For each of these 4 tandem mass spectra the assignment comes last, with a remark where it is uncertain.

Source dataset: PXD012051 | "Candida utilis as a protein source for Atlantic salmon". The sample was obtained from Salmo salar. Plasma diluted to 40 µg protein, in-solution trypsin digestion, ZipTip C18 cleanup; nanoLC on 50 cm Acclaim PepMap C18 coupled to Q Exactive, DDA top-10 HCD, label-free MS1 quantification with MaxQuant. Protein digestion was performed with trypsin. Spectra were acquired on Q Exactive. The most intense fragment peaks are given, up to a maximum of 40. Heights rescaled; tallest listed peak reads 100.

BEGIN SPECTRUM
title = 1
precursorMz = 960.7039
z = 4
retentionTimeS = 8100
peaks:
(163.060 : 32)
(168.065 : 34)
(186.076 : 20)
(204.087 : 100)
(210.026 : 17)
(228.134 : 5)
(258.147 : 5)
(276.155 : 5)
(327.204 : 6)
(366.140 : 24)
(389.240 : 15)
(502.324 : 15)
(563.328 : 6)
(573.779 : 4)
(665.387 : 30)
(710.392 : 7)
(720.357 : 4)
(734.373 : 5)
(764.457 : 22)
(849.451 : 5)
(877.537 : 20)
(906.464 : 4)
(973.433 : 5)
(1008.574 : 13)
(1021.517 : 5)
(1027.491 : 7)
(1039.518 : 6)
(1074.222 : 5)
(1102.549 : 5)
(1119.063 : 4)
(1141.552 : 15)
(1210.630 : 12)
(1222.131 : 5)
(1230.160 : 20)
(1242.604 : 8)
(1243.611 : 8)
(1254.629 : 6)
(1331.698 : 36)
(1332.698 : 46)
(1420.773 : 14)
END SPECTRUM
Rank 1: INVVHFN(+1378.48)NTPISDMLVYLLEK isolated at M+2, probability 90%
Formula: C165H265N29O72S
Share of listed intensity explained: 69%
Labelled peaks:
ion	m/z
y2	276.155
y3	389.240
y4	502.324
y5	665.387
y6	764.457
y7	877.537
y8	1008.574
y10	1210.630
y12	1420.773
b2	228.134
b3	327.204
b5	563.328
b6	710.392
b9	1039.518
y2-18	258.147
b9-18	1021.517
HexNAc-2H2O oxonium	168.065
HexNAc-H2O oxonium	186.076
HexNAc oxonium	204.087
HexHexNAc oxonium	366.140
Y0^2+	1230.160
Y1^2+	1331.698

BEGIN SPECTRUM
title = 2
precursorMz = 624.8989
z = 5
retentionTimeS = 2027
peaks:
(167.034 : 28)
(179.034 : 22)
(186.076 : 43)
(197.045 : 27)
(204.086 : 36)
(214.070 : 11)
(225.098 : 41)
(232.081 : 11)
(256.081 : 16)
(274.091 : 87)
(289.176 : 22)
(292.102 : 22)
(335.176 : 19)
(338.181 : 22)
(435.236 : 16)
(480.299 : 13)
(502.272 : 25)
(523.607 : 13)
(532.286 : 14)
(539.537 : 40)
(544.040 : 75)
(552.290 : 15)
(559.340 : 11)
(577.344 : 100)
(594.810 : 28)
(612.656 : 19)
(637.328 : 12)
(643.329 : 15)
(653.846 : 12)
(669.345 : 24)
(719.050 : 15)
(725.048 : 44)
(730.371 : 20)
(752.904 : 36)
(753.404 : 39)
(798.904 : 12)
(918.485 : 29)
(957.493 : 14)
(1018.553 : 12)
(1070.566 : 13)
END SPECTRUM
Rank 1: HSLPPHPTHVLGEGHPPHVK plus O-linked sugar of composition HexNAc1Hex1NeuAc2 (+947.323 Da), site not determined, probability 90%
Labelled peaks:
ion	m/z
y5	577.344
y5^2+	289.176
y9	957.493
y10	1070.566
y12^2+	653.846
y14^2+	752.904
y14^3+	502.272
y17^2+	918.485
y17^3+	612.656
y19^2+	1018.553
b2	225.098
b3	338.181
b4	435.236
b5	532.286
b6	669.345
b6^2+	335.176
b10^2+	552.290
b14^2+	730.371
b15^2+	798.904
b18^3+	643.329
HexNAc-H2O oxonium	186.076
HexNAc oxonium	204.086
NeuAc-H2O oxonium	274.091
NeuAc oxonium	292.102
Y0^4+	544.040
Y1^4+	594.810
Y0^3+	725.048
y14^2+ isotope	753.404

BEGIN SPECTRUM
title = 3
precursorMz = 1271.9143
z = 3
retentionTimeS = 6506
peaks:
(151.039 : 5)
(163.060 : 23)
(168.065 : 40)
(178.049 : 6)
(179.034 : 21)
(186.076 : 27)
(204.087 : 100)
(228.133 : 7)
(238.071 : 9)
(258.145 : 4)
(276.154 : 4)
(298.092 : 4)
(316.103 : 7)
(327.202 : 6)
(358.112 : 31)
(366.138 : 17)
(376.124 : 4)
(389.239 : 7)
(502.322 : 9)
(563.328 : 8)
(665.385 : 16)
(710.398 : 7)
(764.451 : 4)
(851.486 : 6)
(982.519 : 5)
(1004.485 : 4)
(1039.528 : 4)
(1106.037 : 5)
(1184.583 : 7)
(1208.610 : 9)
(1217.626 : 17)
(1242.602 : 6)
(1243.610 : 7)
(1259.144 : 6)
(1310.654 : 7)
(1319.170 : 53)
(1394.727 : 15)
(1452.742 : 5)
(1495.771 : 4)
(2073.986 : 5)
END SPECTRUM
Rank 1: unknown

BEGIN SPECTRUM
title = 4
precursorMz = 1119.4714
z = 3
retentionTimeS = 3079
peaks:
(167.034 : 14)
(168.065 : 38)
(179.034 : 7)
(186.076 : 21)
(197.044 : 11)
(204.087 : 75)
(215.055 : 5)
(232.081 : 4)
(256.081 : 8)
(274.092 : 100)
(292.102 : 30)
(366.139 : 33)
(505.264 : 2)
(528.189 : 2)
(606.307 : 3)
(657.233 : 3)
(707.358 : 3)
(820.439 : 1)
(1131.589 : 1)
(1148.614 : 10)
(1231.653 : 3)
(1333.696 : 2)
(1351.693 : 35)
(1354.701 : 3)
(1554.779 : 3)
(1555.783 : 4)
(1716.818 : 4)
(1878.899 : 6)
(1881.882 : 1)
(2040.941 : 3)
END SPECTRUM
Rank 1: ITNLTTGATEK plus an N-glycan near 2206 Da; its composition is open, taking the precursor as the M+2 isotope peak, probability 90%
Labelled peaks:
ion	m/z
y5	505.264
y6	606.307
y7	707.358
y8	820.439
HexNAc-2H2O oxonium	168.065
HexNAc-H2O oxonium	186.076
HexNAc oxonium	204.087
NeuAc-H2O oxonium	274.092
NeuAc oxonium	292.102
HexHexNAc oxonium	366.139
Hex2HexNAc oxonium	528.189
HexHexNAcNeuAc oxonium	657.233
Y0	1148.614
Y1	1351.693
Y2	1554.779
Y3	1716.818
Y4	1878.899
Y5	2040.941
Y2 isotope	1555.783